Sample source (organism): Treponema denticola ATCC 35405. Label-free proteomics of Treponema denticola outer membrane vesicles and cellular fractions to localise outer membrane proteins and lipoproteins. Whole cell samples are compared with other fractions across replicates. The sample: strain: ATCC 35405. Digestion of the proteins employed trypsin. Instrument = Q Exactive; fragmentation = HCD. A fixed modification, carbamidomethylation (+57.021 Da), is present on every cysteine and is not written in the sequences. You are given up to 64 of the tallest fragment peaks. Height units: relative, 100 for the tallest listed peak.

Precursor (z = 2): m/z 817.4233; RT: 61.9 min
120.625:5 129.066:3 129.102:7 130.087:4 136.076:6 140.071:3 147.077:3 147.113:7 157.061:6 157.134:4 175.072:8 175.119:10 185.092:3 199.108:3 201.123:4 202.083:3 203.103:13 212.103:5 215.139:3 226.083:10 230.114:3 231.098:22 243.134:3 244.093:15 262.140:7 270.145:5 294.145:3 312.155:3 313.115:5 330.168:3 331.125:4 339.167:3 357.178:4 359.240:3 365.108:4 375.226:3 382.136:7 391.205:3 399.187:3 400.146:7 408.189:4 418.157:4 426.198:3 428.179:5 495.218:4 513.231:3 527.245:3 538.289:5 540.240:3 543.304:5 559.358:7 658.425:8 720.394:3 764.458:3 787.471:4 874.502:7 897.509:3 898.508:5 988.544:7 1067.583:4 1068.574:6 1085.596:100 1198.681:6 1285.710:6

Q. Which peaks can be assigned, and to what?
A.
- y10, 1085.596
- b3-H2O, 244.093
- y1, 175.119
- y6, 658.425
- b2, 175.072
- y5, 559.358
- y8, 874.502
- y9, 988.544
- y11, 1198.681
- y10-NH3, 1068.574
- b2-H2O, 157.061
- y12, 1285.710
- int. PN, 212.103
- int. PNSE, 428.179
- y10^2+, 543.304
- b4-H2O, 331.125
- int. SL, 201.123
- b5-H2O, 418.157
- y10-H2O, 1067.583
- y7, 787.471
- a2, 147.077
- y3, 359.240
- int. PNSEV, 527.245
- int. NS, 202.083

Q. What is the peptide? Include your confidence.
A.
1. SSSSSLPNSEVSLALR: 99%

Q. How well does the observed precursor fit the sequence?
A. The computed m/z is 817.4232; the error is therefore +0.1 ppm.

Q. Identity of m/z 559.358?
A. The signal at m/z 559.358 is annotated y5: the last 5 residues (SLALR), charge 1+.

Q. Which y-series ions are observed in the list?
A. y1, y3, y5, y6, y7, y8, y9, y10, y11 and y12.